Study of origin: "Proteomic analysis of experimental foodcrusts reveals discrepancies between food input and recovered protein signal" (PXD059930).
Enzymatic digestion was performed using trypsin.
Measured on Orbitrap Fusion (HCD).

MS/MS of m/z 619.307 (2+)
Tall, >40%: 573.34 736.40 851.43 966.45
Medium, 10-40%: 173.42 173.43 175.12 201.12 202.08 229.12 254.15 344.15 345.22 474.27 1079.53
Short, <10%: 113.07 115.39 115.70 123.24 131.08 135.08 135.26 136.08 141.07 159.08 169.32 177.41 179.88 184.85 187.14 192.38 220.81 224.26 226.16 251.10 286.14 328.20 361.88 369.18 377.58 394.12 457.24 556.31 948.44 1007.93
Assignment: GTLDDYVEGLR
Match probability: 99%
Modified residues: none | Theoretical neutral mass: 1236.5986 Da | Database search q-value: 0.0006 | Measured neutral mass: 1236.599 Da | Order taken from the database: G1-T2, G9-L10
Marked peaks:
- a2, 131.08
- imm Y, 136.08
- b2-H2O, 141.07
- b2, 159.08
- y1, 175.12
- LD-CO internal, 201.12
- LD internal, 229.12
- b3-H2O, 254.15
- VEG internal, 286.14
- y3-NH3, 328.20
- LDD internal, 344.15
- y3, 345.22
- b4-H2O, 369.18
- DDY internal, 394.12
- y4-NH3, 457.24
- y4, 474.27
- y5-NH3, 556.31
- y5, 573.34
- y6, 736.40
- y7, 851.43
- y8-H2O, 948.44
- y8, 966.45
- y9, 1079.53